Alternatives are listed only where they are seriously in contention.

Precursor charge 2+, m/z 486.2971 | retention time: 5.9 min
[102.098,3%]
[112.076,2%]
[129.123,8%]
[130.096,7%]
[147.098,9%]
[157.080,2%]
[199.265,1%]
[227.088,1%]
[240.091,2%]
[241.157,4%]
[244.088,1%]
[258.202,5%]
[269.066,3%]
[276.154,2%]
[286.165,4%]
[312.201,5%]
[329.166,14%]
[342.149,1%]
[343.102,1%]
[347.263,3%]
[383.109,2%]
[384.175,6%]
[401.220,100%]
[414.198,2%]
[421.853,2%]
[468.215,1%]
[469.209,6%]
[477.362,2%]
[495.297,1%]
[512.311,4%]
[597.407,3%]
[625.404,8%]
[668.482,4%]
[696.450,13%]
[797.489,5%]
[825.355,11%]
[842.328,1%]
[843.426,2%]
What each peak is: 276.154: y2 +EK; 512.311: b4; 625.404: b5 +L; 696.450: b6 +A; 495.297: b4-NH3; 597.407: a5
Assignment: IRELLAEK (confidence 55%) or ERLLLAEK (confidence 10%)
More than one peptide fits the precursor and some of the fragments.

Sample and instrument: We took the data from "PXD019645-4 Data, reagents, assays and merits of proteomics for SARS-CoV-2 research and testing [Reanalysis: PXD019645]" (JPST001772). Enzyme used for proteolysis: trypsin. Mass spectrometer used: Orbitrap Fusion Lumos.